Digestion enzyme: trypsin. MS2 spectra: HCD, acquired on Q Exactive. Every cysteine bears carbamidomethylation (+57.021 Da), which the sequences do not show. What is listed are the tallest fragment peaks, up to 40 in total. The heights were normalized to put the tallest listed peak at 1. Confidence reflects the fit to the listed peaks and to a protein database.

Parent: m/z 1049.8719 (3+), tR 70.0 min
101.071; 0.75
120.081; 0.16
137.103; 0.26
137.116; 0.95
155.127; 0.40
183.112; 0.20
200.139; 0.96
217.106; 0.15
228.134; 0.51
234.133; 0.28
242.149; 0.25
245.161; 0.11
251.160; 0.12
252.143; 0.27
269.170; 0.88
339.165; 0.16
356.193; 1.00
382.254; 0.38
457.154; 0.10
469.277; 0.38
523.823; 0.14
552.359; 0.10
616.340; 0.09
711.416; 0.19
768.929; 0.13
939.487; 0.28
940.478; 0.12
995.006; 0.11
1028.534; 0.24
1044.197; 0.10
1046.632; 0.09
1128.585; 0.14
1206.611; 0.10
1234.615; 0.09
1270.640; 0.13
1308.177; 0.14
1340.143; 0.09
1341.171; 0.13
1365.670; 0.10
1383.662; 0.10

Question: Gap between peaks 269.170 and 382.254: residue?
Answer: The spacing comes out at 113.084. That corresponds to leucine or isoleucine (L/I), residue mass 113.084.

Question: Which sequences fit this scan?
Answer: NLQLFM(+15.99)ENK(+8.01)QPEDDLFDR(+10.01)LNTGILNK(+8.01) [very strong]

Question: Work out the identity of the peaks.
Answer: 155.127 y1, 269.170 y2, 382.254 y3, 552.359 y5, 1046.632 y9, 523.823 y9^2+, 711.416 y12^2+, 768.929 y13^2+, 939.487 y16^2+, 1128.585 y19^2+, 228.134 b2, 356.193 b3, 469.277 b4, 616.340 b5, 1270.640 b10, 1383.662 b23^2+, 137.116 y1-H2O, 251.160 y2-H2O, 252.143 y2-NH3, 995.006 y17-NH3^2+, 339.165 b3-NH3, 200.139 a2, 1028.534 prec-CH4SO^3+, 1044.197 prec-NH3^3+, 242.149 int LQ, 457.154 int PEDD, 101.071 immonium Q, 120.081 immonium F